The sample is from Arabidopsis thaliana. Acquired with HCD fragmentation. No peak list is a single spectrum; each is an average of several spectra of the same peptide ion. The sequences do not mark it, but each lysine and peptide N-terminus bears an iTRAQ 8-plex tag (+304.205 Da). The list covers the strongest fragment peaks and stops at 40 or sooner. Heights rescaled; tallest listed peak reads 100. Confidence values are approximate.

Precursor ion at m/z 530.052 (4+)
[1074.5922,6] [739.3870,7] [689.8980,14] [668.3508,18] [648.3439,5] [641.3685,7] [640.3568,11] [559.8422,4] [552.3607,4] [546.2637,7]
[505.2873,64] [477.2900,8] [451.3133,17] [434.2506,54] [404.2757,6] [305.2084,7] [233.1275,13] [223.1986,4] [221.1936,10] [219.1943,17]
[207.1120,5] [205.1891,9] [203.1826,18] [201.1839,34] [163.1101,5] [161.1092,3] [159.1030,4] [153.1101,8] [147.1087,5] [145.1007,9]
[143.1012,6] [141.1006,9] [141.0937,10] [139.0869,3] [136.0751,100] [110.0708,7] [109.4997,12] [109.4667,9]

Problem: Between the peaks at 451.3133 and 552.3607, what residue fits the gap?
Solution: A residue mass of 101.0477, that of threonine (T), matches the observed gap of 101.0474.

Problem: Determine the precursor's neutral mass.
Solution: It comes to 2116.179 Da, via (m/z − 1.00728) × 4.

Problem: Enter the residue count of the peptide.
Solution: A total of 13 residues.

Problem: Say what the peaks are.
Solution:
ion	m/z
imm. Y	136.0751
cleaved tag	305.2084
b_1	434.2506
y_1	451.3133
a_2	477.2900
b_2	505.2873
int PYER	546.2637
y_2	552.3607
y_7^2+	559.8422
a_3	640.3568
y_8^2+	641.3685
b_3	668.3508
y_9^2+	689.8980
b_4	739.3870

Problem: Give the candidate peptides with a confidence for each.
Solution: EAYAPYERPALTK, near certain